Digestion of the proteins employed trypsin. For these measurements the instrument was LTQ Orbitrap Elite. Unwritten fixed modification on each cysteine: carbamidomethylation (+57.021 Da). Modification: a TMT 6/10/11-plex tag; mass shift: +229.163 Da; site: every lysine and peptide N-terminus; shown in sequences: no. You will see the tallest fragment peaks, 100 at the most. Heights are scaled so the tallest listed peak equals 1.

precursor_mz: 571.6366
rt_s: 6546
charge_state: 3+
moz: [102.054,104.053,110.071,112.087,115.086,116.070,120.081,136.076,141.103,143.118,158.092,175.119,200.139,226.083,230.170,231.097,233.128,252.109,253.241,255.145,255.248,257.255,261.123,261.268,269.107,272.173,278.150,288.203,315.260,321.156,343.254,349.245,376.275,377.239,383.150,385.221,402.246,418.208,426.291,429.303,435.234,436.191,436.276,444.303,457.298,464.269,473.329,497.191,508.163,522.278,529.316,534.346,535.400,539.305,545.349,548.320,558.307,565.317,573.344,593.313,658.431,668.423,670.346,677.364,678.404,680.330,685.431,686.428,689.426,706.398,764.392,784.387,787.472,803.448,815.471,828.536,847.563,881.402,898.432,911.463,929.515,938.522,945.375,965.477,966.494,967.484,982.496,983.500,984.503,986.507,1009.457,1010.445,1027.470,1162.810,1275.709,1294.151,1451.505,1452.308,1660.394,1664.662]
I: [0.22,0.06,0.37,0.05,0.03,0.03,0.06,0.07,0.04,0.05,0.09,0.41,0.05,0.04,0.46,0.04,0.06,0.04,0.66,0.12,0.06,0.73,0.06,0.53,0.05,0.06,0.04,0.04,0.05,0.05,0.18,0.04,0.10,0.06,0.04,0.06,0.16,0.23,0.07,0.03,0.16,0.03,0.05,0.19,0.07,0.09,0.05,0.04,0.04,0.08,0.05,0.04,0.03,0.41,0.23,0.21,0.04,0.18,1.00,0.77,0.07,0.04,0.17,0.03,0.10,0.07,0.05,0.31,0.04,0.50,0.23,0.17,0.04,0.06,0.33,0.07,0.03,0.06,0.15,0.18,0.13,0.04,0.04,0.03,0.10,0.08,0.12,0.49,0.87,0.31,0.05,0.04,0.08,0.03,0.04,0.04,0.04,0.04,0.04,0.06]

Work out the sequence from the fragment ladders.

The precursor ion at m/z 571.6366 carries charge 3+, so its neutral mass is 1711.888 Da.

Reading from the C-terminal end, the y series starts at water plus a proton (19.018):
y1 175.119: +156.101 = R
y2 288.203: +113.084 = L/I
y3 402.246: +114.043 = N
y4 539.305: +137.059 = H
y5 670.346: +131.041 = M
y6 784.387: +114.041 = N
y7 898.432: +114.045 = N
y8 1027.470: +129.038 = E
Remaining mass between the last y ion and MH+: 685.43 = a stretch of undetermined residues

Take a proton (1.007) as the start and read the b series from the N-terminus:
b1 343.254: +342.247 = L/I with the terminal +229.16
b2 444.303: +101.049 = T
b3 573.344: +129.041 = E
b4 686.428: +113.084 = L/I
b5 815.471: +129.043 = E
b6 929.515: +114.044 = N

The matching sequence is ITEIENNMHNLR, which has a calculated mass of 1711.888 Da. The mass differences alone cannot distinguish L from I.

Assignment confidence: 99%
Labelled peaks: 102.05 is imm. E | 104.05 is imm. M | 110.07 is imm. H | 112.09 is imm. R-NH3 | 158.09 is y1-NH3+ | 175.12 is y1+ | 230.17 is whole tag | 288.20 is y2+ | 315.26 is a1+ | 343.25 is b1+ | 383.15 is NMH internal | 385.22 is y3-NH3+ | 402.25 is y3+ | 426.29 is b2-H2O+ | 444.30 is b2+ | 497.19 is NNMH internal | 522.28 is y4-NH3+ | 539.31 is y4+ | 545.35 is a3+ | 573.34 is b3+ | 658.43 is a4+ | 668.42 is b4-H2O+ | 670.35 is y5+ | 686.43 is b4+ | 784.39 is y6+ | 787.47 is a5+ | 815.47 is b5+ | 881.40 is y7-NH3+ | 898.43 is y7+ | 929.52 is b6+ | 1009.46 is y8-H2O+ | 1010.45 is y8-NH3+ | 1027.47 is y8+